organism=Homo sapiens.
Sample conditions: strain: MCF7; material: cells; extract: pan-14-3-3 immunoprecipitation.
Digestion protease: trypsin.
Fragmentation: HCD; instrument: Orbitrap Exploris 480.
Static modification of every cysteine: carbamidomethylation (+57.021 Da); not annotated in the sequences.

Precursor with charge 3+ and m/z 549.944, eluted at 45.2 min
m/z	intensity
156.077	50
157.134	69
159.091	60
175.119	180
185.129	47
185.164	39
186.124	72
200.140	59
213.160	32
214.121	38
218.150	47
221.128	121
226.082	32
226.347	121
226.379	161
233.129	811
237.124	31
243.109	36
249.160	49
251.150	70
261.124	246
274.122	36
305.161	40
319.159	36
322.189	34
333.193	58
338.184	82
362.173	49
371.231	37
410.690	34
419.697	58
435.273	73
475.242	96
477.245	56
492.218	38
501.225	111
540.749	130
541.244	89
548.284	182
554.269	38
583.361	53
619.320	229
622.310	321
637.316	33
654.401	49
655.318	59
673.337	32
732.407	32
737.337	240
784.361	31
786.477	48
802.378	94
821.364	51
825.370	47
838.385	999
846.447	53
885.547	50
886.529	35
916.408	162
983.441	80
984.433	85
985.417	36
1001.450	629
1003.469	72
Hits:
  HLFSSTENLAAGSWK: firm, 99%
PTMs: none; Monoisotopic mass: 1646.8053 Da; Backbone bonds with an ion: 8 of 14; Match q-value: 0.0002; Protein: Rab11 family-interacting protein 1 (RAB11FIP1, Q6WKZ4); Protein positions: 353-367; Organism: Homo sapiens; Neutral mass: 1646.810 Da
Peak annotations: [(159.091, "immonium W"), (251.150, "b2"), (333.193, "y2"), (477.245, "y4"), (548.284, "y5"), (554.269, "b5-18"), (619.320, "y6"), (655.318, "b6-18"), (673.337, "b6"), (732.407, "y7"), (784.361, "b7-18"), (802.378, "b7"), (846.447, "y8"), (916.408, "b8")]